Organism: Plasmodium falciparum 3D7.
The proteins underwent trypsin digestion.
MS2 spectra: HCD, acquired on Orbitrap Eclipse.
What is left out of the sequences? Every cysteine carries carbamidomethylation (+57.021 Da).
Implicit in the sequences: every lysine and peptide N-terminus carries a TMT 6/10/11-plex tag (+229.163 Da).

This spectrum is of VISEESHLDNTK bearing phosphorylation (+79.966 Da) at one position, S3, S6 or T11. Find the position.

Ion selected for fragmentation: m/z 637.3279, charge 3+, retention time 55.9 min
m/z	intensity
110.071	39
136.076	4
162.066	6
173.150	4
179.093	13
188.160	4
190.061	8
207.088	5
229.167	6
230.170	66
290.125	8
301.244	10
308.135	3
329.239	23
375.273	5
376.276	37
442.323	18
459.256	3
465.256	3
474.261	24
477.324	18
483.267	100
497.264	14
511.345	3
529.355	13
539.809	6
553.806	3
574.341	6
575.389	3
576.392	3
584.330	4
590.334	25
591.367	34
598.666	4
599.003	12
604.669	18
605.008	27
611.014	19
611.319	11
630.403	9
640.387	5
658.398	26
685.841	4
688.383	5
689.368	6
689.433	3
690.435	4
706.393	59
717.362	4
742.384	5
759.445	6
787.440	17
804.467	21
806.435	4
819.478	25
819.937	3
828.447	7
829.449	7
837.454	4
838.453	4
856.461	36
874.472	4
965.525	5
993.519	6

Localized to S6: VISEES(+79.97)HLDNTK. On the basis of b3 at 529.355, b4 at 658.398 and b5 at 787.440, the site that fits is S6, not S3. The ions y3 at 591.367, y4 at 706.393 and y5 at 819.478 fit S6 and not T11.

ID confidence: almost certain, 99%
Assigned peaks: y1 (376.276) | y2 (477.324) | y3 (591.367) | y4 (706.393) | y5 (819.478) | b1 (329.239) | b2 (442.323) | b3 (529.355) | b4 (658.398) | b5 (787.440) | y3-NH3 (574.341) | y4-H2O (688.383) | y4-NH3 (689.368) | y10-H3PO4++ (685.841) | y11-H3PO4++ (742.384) | b3-H2O (511.345) | b4-H2O (640.387) | b6-H3PO4 (856.461) | b7-H3PO4 (993.519) | b7-H3PO4++ (497.264) | b8-H3PO4++ (553.806) | b9-H3PO4++ (611.319) | a1 (301.244) | a4 (630.403) | a5 (759.445) | prec-H3PO4+++ (604.669) | H immonium (110.071) | cleaved tag (230.170) | prec-H3PO4+++ M+1 (605.008)